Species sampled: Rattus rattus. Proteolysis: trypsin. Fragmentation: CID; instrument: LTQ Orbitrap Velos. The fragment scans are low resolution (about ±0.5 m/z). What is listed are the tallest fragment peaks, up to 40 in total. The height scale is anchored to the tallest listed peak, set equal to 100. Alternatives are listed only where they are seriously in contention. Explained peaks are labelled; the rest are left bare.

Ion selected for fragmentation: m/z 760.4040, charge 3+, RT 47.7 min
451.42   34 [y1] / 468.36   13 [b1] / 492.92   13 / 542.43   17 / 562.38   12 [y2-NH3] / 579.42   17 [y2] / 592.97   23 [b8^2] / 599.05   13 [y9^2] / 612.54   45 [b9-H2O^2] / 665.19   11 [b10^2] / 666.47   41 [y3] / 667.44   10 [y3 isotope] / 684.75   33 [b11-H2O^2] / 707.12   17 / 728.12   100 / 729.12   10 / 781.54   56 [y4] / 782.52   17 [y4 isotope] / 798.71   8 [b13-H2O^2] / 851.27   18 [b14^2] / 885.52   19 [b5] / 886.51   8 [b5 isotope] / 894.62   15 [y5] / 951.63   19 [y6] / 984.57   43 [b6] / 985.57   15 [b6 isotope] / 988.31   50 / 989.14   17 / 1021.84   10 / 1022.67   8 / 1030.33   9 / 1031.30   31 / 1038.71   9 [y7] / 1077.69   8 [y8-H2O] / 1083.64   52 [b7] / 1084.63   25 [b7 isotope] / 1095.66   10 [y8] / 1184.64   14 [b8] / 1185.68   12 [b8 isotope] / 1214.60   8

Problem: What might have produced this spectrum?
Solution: (itraq8)-YSNSEVVTGSGLDSQK(itraq8) (very strong)

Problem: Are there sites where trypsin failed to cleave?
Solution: It has none.